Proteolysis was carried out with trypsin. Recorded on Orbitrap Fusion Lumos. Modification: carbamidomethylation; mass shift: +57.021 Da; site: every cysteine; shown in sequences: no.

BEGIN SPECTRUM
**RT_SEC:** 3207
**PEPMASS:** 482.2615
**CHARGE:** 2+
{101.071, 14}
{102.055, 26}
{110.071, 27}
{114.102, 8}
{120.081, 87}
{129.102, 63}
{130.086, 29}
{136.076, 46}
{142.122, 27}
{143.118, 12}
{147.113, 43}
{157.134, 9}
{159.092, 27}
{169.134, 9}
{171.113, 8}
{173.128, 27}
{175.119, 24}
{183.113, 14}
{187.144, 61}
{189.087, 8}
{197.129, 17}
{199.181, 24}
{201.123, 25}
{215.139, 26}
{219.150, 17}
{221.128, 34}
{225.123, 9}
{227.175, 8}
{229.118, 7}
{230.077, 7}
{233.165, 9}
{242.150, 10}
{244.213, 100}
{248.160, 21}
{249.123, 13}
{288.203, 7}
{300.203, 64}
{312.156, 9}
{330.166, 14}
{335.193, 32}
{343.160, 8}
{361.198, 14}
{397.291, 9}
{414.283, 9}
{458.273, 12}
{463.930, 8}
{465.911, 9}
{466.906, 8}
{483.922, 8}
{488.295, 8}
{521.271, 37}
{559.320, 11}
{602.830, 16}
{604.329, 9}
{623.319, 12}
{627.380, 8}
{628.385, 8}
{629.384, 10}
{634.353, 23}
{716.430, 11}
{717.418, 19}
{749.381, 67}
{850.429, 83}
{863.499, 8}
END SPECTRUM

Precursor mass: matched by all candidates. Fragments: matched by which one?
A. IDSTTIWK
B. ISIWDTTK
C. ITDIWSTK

C
Matching the b and y ions to the spectrum gives 3 for A, 4 for B and 9 for C.

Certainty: 99%
Fragment assignments:
y1-H2O	129.10
y1-NH3	130.09
y1	147.11
W immonium	159.09
a2	187.14
b2-H2O	197.13
b2	215.14
y2	248.16
b3-H2O	312.16
b3	330.17
y3	335.19
y4	521.27
y5	634.35
y6	749.38
y7	850.43